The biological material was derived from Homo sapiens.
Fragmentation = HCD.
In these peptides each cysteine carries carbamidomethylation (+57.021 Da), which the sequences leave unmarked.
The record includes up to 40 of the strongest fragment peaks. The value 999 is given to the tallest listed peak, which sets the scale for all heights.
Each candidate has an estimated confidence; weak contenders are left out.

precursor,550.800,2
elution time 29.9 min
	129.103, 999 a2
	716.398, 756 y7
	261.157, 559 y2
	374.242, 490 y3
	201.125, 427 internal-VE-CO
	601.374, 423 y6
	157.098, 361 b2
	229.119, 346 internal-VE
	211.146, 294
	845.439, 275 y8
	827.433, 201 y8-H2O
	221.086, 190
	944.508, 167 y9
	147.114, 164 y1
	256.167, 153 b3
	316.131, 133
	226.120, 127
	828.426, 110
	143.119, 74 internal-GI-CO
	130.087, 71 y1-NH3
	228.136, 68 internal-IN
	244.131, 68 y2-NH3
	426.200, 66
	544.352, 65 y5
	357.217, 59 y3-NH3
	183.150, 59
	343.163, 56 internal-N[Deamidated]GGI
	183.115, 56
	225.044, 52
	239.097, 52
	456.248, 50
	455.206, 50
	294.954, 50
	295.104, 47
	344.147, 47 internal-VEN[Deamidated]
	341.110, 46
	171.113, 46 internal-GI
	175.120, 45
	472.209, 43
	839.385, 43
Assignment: GVVEN[Deamidated]GGIINK
Probability correct: 0.90
PTMs: deamidation on N5 | Chemical formula: C47H81N13O17 | From protein: Translation initiation factor eIF2B subunit alpha (EIF2B1, Q14232) | Position in protein: 199-209 | Organism: Homo sapiens | Observed mass: 1099.585 Da | Residues whose order the peaks leave open: G1-V2, G7-I8